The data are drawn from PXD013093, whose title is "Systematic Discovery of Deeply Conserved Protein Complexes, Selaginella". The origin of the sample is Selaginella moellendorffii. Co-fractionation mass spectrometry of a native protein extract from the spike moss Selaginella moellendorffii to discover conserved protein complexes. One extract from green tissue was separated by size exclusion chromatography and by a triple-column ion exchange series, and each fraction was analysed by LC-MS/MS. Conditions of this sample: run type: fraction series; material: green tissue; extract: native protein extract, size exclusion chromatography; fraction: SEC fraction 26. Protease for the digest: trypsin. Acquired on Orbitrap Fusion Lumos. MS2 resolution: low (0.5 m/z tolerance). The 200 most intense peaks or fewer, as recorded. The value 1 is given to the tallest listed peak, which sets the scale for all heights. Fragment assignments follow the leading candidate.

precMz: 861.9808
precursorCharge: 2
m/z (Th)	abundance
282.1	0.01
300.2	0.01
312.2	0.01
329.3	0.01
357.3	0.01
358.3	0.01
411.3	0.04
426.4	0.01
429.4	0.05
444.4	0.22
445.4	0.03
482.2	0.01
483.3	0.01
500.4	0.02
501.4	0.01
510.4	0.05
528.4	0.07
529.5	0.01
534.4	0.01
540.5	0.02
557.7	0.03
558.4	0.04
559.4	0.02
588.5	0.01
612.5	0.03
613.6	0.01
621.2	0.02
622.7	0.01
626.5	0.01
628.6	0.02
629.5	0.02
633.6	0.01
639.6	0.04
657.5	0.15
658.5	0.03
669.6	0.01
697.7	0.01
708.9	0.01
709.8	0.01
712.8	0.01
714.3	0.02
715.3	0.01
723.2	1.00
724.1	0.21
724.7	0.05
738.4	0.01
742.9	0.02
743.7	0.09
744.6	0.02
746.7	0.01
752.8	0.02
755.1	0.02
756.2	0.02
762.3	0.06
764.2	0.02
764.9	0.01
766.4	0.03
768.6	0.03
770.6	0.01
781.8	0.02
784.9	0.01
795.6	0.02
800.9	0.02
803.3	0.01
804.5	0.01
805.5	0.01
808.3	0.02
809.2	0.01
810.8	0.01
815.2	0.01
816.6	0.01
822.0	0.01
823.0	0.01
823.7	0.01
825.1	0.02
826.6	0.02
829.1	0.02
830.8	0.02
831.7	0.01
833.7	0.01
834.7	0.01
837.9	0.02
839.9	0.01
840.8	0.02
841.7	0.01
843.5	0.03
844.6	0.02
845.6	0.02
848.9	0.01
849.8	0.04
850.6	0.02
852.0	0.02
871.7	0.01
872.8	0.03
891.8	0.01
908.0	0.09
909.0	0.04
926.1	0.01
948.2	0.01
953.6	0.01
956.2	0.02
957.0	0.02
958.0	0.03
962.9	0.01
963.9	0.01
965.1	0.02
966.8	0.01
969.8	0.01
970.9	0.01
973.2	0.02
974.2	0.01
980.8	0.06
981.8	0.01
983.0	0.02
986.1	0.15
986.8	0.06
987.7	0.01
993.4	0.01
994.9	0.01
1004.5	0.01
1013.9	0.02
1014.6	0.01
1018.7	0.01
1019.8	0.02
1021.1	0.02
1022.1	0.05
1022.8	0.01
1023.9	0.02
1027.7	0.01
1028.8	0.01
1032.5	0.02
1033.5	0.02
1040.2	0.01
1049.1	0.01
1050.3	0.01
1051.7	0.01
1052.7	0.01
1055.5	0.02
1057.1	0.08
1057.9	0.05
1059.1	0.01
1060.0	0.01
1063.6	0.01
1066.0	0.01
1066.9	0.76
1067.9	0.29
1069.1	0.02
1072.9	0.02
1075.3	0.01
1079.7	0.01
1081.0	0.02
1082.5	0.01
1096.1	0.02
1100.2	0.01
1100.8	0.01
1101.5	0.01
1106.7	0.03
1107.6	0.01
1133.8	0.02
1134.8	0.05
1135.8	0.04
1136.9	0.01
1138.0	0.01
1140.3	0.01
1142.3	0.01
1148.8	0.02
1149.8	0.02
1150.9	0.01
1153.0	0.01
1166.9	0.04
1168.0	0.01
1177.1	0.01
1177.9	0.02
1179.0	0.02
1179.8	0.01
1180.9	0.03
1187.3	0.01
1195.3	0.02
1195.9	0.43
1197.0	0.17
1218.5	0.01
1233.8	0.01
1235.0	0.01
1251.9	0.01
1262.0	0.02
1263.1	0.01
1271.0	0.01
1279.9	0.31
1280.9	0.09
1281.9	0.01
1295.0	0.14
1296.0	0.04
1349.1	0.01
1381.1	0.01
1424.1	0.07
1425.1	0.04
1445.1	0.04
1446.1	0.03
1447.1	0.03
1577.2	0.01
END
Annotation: 429.4 is b4, 444.4 is y4, 445.4 is y4 isotope, 510.4 is b5-H2O, 528.4 is b5, 529.5 is b5 isotope, 540.5 is y5-NH3, 557.7 is y5, 629.5 is a6, 639.6 is b6-H2O, 657.5 is b6, 658.5 is b6 isotope, 743.7 is y7, 744.6 is y7 isotope, 762.3 is y14++, 849.8 is b8-H2O, 850.6 is b8-H2O isotope, 980.8 is b9, 981.8 is b9 isotope, 1066.9 is y10, 1067.9 is y10 isotope, 1166.9 is b11, 1168.0 is b11 isotope, 1177.9 is y11-H2O, 1179.0 is y11-H2O isotope, 1195.9 is y11, 1197.0 is y11 isotope, 1262.0 is b12-H2O, 1263.1 is b12-H2O isotope, 1279.9 is b12, 1280.9 is b12 isotope, 1295.0 is y12, 1296.0 is y12 isotope, 1424.1 is y13, 1425.1 is y13 isotope
Assignment: EAVEVEPIIDAIPSLK - 99%
Mods: none
Monoisotopic mass: 1721.9451 Da
Error: +1.1 ppm
Intensity explained: 45%
Cleavages seen: 8 of 15
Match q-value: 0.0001
Measured neutral mass: 1721.947 Da
Order taken from the database: E1-A2, P7-I9, D10-A11, P13-K16